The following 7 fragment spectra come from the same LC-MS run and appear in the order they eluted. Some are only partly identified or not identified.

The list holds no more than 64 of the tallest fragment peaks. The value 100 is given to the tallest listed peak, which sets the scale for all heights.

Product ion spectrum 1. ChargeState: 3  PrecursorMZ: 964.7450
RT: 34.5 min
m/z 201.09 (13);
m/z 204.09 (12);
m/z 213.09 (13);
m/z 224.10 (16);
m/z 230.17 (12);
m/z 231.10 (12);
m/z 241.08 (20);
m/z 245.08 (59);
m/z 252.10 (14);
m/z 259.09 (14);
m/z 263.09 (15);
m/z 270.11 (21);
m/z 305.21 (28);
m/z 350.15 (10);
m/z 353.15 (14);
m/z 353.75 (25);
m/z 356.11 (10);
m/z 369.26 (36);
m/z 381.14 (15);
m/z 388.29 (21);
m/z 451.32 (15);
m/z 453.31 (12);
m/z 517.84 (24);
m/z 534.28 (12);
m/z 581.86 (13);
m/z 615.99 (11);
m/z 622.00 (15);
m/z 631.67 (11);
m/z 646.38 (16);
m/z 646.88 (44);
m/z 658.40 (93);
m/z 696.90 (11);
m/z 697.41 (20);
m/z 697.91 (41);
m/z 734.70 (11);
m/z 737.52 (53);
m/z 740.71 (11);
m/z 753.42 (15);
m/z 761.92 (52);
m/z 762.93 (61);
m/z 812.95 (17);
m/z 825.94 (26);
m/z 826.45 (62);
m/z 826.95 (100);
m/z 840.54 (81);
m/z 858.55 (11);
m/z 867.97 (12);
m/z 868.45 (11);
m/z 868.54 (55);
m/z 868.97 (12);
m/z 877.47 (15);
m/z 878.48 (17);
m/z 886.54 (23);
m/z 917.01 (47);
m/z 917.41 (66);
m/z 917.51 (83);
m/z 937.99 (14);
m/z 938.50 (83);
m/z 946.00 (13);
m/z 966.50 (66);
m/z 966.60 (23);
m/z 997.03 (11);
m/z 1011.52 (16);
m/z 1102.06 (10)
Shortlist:
- (tmtpro)-K(tmtpro)PAQEETEETSS(ph)QES(ph)AEED (very weak)
- (tmtpro)-K(tmtpro)PAQEETEETS(ph)SQES(ph)AEED (very weak)
- (tmtpro)-K(tmtpro)PAQEETEETS(ph)S(ph)QESAEED (very weak)
- (tmtpro)-K(tmtpro)PAQEETEET(ph)SSQES(ph)AEED (very weak)
The fragments leave the site open.
Ion assignments, taking the likeliest candidate: 245.08 y2-H2O | 737.52 b1 | 369.26 b1^2+ | 305.21 whole tag | 825.94 b9^2+ | 646.38 b6^2+ | 263.09 y2 | 581.86 b5^2+ | 453.31 b3^2+ | 696.90 b7^2+

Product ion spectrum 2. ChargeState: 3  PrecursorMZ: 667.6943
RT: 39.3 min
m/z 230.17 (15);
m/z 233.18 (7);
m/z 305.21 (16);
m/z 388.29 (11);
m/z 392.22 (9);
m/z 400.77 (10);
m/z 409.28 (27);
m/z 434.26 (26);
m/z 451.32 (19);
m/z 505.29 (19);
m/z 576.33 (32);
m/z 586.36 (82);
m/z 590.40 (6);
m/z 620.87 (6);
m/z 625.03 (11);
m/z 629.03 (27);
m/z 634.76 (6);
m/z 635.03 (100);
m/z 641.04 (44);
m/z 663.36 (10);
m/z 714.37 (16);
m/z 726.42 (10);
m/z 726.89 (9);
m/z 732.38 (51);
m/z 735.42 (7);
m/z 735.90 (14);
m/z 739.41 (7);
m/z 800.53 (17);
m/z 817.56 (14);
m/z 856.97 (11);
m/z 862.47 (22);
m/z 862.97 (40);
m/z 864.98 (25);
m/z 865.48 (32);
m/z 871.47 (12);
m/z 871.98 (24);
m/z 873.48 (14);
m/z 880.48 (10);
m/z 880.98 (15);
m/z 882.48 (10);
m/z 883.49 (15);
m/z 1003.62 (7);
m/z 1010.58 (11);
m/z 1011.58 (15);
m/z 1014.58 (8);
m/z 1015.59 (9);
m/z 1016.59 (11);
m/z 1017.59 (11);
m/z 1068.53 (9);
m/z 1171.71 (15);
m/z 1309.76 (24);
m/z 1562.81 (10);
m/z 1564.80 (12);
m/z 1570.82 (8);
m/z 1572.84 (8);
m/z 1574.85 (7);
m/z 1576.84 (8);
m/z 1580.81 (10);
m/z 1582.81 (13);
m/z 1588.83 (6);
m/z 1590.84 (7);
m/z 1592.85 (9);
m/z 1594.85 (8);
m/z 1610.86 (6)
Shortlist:
- (tmtpro)-EAASS(ph)PAGEPLRK(tmtpro) (very strong)
Ion assignments: 635.03 precursor-H3PO4^3+ | 586.36 y8^2+ | 732.38 b5-H3PO4 | 576.33 b3 | 409.28 y4^2+ | 434.26 b1 | 505.29 b2 | 451.32 y1 | 800.53 y4-NH3 | 305.21 whole tag | 1171.71 y8 | 817.56 y4 | 400.77 y4-NH3^2+ | 663.36 b4 | 726.89 b12-H3PO4^2+ | 735.42 y12-H3PO4^2+ | 1003.62 y6 | 590.40 y2-NH3 | 620.87 y9-H3PO4^2+

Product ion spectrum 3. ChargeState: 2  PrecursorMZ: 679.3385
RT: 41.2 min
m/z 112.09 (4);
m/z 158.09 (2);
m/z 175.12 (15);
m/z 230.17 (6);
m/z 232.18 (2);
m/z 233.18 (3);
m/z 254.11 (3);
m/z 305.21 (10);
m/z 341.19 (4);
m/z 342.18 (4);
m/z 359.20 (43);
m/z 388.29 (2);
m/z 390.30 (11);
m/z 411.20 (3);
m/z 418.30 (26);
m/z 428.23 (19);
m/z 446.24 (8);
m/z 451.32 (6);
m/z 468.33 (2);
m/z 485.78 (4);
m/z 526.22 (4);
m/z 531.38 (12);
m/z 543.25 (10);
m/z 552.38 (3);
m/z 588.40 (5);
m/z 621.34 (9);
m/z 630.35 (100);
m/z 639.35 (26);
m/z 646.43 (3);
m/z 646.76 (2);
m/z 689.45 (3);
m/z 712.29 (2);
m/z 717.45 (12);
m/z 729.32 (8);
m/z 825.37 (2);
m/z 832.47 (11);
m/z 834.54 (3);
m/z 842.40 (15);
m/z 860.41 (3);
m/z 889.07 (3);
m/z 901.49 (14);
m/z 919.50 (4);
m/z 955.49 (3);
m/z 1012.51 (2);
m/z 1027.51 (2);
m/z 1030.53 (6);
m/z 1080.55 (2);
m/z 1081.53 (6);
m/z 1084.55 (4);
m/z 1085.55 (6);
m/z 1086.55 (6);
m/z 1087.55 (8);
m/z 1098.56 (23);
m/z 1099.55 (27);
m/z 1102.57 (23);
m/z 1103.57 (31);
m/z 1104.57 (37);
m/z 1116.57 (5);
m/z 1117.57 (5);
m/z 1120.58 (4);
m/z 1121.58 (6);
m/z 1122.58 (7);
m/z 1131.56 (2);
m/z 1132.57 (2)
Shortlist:
- (tmtpro)-IIGEDS(ph)PSR (very strong)
Ion assignments: 630.35 precursor-H3PO4^2+ | 359.20 y3 | 418.30 b1 | 428.23 y4-H3PO4 | 842.40 y8-H3PO4 | 175.12 y1 | 901.49 b6-H3PO4 | 531.38 b2 | 717.45 b4 | 832.47 b5 | 390.30 a1 | 543.25 y5-H3PO4 | 305.21 whole tag | 729.32 y7-H3PO4 | 588.40 b3 | 342.18 y3-NH3 | 341.19 y3-H2O | 112.09 imm. R-NH3 | 689.45 a4 | 158.09 y1-NH3

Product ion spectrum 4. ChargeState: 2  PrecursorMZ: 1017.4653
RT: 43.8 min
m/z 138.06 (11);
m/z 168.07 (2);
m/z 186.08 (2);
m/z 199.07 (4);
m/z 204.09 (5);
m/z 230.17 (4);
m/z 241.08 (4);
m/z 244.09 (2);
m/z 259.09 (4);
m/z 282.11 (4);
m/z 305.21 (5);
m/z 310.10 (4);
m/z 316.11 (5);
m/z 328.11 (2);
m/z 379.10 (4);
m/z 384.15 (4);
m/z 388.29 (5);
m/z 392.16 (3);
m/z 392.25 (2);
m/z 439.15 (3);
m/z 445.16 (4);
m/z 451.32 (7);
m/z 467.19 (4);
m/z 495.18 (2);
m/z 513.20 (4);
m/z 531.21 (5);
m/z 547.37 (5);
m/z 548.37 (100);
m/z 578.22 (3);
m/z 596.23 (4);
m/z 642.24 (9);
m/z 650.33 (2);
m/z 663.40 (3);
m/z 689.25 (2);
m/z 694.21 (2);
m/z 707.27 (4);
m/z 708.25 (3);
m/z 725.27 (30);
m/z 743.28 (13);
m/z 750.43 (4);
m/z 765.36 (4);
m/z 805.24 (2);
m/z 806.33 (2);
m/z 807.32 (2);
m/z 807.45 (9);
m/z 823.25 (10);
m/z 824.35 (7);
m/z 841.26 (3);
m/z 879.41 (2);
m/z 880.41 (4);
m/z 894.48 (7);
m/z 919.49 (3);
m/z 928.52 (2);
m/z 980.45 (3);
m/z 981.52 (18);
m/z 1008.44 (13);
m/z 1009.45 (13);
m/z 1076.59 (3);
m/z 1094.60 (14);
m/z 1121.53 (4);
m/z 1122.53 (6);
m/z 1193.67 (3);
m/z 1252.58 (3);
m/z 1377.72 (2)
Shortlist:
- (ac)-SEGES(ph)QTVLSSGSDPK(tmtpro) (strong)
Ion assignments: 548.37 y2 | 981.52 y7 | 1094.60 y8 | 743.28 b7-H3PO4 | 823.25 b7-H2O | 807.45 y5 | 642.24 b6-H3PO4 | 451.32 y1 | 894.48 y6 | 316.11 b3 | 305.21 whole tag | 750.43 y4 | 259.09 b2 | 241.08 b2-H2O | 445.16 b4 | 663.40 y3 | 841.26 b7 | 1193.67 y9 | 1076.59 y8-H2O

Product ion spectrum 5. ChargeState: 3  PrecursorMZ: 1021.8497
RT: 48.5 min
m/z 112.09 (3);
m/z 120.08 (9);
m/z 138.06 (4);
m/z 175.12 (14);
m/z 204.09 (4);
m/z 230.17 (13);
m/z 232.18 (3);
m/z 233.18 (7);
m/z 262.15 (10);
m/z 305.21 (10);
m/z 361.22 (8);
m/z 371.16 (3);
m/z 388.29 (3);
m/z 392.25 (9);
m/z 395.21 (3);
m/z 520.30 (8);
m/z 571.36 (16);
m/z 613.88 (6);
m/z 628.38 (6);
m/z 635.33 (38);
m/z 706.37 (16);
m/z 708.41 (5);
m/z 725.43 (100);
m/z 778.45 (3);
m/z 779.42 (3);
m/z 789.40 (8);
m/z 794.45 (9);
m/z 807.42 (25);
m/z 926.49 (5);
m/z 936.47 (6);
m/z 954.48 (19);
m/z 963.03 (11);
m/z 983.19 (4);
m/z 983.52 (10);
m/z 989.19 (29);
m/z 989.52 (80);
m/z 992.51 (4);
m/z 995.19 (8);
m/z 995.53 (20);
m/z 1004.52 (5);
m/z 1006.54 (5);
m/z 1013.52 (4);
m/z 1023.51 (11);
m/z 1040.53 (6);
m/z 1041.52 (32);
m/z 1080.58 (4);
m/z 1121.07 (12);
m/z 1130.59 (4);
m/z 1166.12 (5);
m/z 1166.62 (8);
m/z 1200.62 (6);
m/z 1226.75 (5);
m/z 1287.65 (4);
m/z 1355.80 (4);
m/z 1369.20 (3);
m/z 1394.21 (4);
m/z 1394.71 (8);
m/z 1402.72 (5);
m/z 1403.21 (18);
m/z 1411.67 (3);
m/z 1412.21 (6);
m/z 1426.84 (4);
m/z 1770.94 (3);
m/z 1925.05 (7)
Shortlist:
- (tmtpro)-SQDATFSPGSEQAEK(tmtpro)S(ph)PGPIVSR (very strong)
Ion assignments: 725.43 y7 | 989.52 precursor-H3PO4^3+ isotope | 635.33 b3 | 1041.52 b7 | 989.19 precursor-H3PO4^3+ | 807.42 b5 | 954.48 b6 | 571.36 y5 | 706.37 b4 | 175.12 y1 | 1121.07 b16-H3PO4^2+ | 963.03 y16-H3PO4^2+ | 1023.51 b7-H2O | 262.15 y2 | 305.21 whole tag | 392.25 b1 | 794.45 y8-H3PO4 | 120.08 imm. F | 361.22 y3 | 520.30 b2 | 789.40 b5-H2O | 1166.62 y20-H3PO4^2+ isotope | 1925.05 y16-H3PO4 | 936.47 b6-H2O | 613.88 y9-H3PO4^2+ | 628.38 y6 | 926.49 a6 | 1166.12 y20-H3PO4^2+ | 1226.75 y9-H3PO4 | 708.41 y7-NH3 | 1006.54 y17-H3PO4^2+ | 1287.65 y22-H3PO4^2+ | 1013.52 a7 | 1426.84 y11-H3PO4 | 1355.80 y10-H3PO4 | 779.42 a5 | 1411.67 b11 | 112.09 imm. R-NH3 | 371.16 int(PGSE)

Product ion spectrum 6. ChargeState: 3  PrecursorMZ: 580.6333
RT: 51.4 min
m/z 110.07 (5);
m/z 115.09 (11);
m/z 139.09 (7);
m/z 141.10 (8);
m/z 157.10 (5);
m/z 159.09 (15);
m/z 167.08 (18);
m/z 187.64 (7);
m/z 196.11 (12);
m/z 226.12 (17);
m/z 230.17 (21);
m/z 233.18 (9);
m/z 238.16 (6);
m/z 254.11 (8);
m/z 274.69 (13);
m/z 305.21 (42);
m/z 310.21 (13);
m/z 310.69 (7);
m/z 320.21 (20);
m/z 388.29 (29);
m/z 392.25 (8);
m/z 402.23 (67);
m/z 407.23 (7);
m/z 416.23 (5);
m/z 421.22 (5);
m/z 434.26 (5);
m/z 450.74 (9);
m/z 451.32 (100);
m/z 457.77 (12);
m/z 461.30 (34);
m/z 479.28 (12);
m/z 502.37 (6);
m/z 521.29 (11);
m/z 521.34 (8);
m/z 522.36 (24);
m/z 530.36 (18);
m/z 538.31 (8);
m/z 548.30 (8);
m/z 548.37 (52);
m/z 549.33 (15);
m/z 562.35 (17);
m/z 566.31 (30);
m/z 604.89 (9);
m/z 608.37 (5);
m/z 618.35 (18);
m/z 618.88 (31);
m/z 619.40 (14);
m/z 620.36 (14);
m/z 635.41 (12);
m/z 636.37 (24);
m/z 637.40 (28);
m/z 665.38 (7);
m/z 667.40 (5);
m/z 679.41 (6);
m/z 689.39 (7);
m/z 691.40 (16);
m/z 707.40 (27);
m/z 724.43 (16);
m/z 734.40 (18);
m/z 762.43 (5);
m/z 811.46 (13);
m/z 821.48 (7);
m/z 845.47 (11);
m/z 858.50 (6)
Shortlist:
- (tmtpro)-SSSVS(ph)PSSWK(tmtpro) (very strong)
Ion assignments: 451.32 y1 | 305.21 whole tag | 566.31 b3 | 637.40 y2 | 707.40 y3-NH3 | 734.40 b5-H3PO4 | 724.43 y3 | 159.09 imm. W | 811.46 y4 | 479.28 b2 | 548.30 b3-H2O | 392.25 b1 | 538.31 a3 | 310.69 y2-NH3^2+ | 665.38 b4

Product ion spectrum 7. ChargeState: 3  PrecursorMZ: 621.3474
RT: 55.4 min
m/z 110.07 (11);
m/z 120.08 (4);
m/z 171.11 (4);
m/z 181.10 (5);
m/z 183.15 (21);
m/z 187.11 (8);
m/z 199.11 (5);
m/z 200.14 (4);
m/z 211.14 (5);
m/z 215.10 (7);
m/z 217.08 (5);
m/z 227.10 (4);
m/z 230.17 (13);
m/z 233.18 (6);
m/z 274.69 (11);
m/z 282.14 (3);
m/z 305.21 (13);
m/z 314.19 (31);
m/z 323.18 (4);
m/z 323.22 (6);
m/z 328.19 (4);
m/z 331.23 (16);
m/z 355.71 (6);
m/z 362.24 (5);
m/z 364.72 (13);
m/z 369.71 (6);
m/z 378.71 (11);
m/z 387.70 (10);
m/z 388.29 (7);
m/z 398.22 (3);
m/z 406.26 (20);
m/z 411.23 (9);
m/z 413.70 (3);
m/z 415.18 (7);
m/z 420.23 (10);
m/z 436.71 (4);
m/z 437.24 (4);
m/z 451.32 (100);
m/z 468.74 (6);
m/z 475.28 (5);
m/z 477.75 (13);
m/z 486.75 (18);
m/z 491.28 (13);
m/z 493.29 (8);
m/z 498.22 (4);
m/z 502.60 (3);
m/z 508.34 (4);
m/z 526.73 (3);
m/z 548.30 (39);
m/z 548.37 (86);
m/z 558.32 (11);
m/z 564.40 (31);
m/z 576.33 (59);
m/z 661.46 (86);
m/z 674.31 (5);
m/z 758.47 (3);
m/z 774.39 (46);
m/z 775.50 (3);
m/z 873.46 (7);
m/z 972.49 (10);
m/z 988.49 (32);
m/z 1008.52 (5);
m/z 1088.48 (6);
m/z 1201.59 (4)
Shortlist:
- (tmtpro)-TST(ph)PTTDLPIK(tmtpro) (strong)
Ion assignments: 451.32 y1 | 661.46 y3 | 576.33 b3-H3PO4 | 564.40 y2 | 406.26 b1 | 331.23 y3^2+ | 305.21 whole tag | 493.29 b2 | 415.18 int(PTTD) | 1088.48 b7 | 475.28 b2-H2O | 674.31 b3

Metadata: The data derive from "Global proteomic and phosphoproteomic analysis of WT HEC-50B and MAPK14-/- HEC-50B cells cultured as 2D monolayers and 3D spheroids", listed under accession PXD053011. The biological source of the sample is Homo sapiens. Conditions of this sample: strain: HEC-50B; material: cells; time: 12 days culture; extract: phosphopeptides (Fe-NTA enrichment); mixed conditions: wild type and MAPK14 knockout, 2D monolayer and 3D spheroid; fraction: 2. Protease for the digest: trypsin. Measured on Orbitrap Exploris 480 (HCD).